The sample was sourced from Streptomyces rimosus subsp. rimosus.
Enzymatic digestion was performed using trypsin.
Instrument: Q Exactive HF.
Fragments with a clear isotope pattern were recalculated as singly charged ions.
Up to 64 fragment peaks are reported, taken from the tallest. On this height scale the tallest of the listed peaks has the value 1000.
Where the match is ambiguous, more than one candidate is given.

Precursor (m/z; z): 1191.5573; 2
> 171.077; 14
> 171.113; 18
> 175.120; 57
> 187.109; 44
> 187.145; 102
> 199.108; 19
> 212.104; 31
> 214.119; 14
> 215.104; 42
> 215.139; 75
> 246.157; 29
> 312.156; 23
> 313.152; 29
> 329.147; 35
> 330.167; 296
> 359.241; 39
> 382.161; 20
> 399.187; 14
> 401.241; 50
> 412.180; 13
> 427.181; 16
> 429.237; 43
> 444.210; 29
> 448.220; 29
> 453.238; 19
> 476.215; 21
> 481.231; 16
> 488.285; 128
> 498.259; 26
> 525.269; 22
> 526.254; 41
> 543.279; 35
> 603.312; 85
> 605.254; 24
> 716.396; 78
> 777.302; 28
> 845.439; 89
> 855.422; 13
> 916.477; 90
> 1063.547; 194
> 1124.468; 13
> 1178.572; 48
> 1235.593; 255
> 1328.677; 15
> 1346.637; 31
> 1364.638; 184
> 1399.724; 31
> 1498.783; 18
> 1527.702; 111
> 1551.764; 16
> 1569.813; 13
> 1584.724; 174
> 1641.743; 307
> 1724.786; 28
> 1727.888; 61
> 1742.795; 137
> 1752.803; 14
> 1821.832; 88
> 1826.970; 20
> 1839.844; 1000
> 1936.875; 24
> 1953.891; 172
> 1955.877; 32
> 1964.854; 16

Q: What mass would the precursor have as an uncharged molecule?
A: 2381.100 Da, i.e. (m/z − 1.00728) × 2.

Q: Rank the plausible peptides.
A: TLDVNPTGGYEGDFAEIDELAR
P(correct): 0.99
Could also be: none in contention

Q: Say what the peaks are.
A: 171.113 internal-PT-CO, 175.120 y(1), 187.109 internal-DV-CO, 187.145 a(2), 199.108 internal-PT, 212.104 internal-NP, 214.119 internal-VN, 215.104 internal-DV, 215.139 b(2), 246.157 y(2), 312.156 b(3)-H2O, 313.152 internal-NPT, 329.147 internal-DVN, 330.167 b(3), 359.241 y(3), 401.241 a(4), 429.237 b(4), 476.215 internal-PTGGY, 488.285 y(4), 525.269 b(5)-H2O, 526.254 b(5)-NH3, 543.279 b(5), 603.312 y(5), 716.396 y(6), 845.439 y(7), 855.422 b(9), 916.477 y(8), 1063.547 y(9), 1178.572 y(10), 1235.593 y(11), 1346.637 y(12)-H2O, 1364.638 y(12), 1527.702 y(13), 1584.724 y(14), 1641.743 y(15), 1724.786 y(16)-H2O, 1742.795 y(16), 1821.832 y(17)-H2O, 1839.844 y(17), 1936.875 y(18)-NH3, 1953.891 y(18)

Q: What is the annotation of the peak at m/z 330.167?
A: You are looking at b(3) at m/z 330.167, which corresponds to the first 3 residues (TLD), charge 1+.

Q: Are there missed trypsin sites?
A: No, none.

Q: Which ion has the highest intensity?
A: Ion: y(17). m/z: 1839.844. Corresponds to the last 17 residues (PTGGYEGDFAEIDELAR), charge 1+.

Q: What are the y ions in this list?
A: y1, y2, y3, y4, y5, y6, y7, y8, y9, y10, y11, y12, y13, y14, y15, y16, y17 and y18.